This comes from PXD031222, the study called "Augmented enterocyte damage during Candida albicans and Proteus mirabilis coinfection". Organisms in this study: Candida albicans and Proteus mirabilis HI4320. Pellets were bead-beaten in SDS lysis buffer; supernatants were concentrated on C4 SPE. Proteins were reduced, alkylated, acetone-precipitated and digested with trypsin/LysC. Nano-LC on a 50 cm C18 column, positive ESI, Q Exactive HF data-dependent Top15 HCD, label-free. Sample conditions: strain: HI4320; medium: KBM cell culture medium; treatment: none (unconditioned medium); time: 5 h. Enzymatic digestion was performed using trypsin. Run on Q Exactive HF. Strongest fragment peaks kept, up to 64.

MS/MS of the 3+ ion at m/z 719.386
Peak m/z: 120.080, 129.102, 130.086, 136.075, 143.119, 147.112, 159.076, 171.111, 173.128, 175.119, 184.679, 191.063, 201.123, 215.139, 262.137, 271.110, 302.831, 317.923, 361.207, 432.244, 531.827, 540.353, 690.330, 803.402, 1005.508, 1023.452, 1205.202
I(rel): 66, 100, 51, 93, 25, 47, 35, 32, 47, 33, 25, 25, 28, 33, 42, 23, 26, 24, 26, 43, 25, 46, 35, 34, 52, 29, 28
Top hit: LGLKQPENATVTTLEEAVDK (high, 90%)
Modifications: none; Theoretical neutral mass: 2155.1372 Da; Matched intensity: 60%; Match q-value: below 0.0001; Source protein: Carbamoyl phosphate synthase large chain (carB, B4F2U1); Location: 685-704; Protein's organism: Proteus mirabilis; Observed mass: 2155.136 Da
Peak assignments: 129.102 -> y1-H2O, 130.086 -> y1-NH3, 143.119 -> a2, 147.112 -> y1, 171.111 -> b2, 173.128 -> internal TV-CO, 201.123 -> internal TV, 215.139 -> internal TL, 262.137 -> y2, 361.207 -> y3, 432.244 -> y4, 540.353 -> b5, 690.330 -> y6, 803.402 -> y7, 1005.508 -> y9